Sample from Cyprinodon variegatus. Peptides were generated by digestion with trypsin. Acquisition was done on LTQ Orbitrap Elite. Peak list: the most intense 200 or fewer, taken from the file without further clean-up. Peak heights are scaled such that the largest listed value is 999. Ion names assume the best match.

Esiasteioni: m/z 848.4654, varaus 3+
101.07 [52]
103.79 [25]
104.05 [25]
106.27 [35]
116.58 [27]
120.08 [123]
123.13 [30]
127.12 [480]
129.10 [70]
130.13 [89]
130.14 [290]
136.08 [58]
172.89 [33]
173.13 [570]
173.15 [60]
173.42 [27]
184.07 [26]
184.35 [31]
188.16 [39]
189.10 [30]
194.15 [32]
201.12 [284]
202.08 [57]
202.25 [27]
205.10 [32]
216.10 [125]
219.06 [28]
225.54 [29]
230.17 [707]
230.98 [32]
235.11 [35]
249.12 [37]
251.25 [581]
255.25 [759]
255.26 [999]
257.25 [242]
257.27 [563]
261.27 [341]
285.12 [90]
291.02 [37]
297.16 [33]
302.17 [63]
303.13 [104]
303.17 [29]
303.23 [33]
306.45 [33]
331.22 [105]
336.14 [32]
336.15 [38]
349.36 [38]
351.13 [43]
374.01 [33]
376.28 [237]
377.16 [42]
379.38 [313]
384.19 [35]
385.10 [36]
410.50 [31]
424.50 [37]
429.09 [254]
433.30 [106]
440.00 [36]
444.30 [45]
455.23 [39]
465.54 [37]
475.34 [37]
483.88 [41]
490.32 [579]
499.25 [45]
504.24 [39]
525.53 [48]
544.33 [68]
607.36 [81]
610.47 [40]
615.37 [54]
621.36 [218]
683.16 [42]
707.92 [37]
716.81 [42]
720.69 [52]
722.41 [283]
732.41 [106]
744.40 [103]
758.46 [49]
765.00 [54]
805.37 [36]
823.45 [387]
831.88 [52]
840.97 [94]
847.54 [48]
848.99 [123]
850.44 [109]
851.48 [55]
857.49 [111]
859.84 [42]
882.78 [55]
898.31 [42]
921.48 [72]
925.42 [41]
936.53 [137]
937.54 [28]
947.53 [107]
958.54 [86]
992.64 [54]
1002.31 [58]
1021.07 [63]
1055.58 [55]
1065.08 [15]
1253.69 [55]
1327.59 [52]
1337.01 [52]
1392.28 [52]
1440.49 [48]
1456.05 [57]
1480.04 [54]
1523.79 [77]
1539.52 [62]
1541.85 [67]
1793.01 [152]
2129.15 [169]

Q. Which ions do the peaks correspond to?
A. 376.28 -> y1; 433.30 -> y2; 490.32 -> y3; 621.36 -> y4; 722.41 -> y5; 823.45 -> y6; 936.53 -> y7; 1793.01 -> y13; 947.53 -> y14^2; 1021.07 -> y15^2; 201.12 -> b2; 302.17 -> b3; 1055.58 -> y16-H2O^2; 173.13 -> a2; 285.12 -> int(TNS-H2O); 303.13 -> int(TNS); 336.15 -> int(SFT); 544.33 -> int(GK[TMT6plex]E); 615.37 -> int(GK[TMT6plex]EA); 104.05 -> imm(M); 120.08 -> imm(F); 230.17 -> whole tag; 127.12 -> reporter ion; 130.13 -> reporter ion; 130.14 -> reporter ion; 937.54 -> y7 13C

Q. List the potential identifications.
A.
#1 TVTNSFTIGK[TMT6plex]EAEITTMGGK[TMT6plex], probability 99%

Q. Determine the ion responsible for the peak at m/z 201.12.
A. m/z: 201.12 | Ion: b2 | Description: the first 2 residues (TV), charge 1+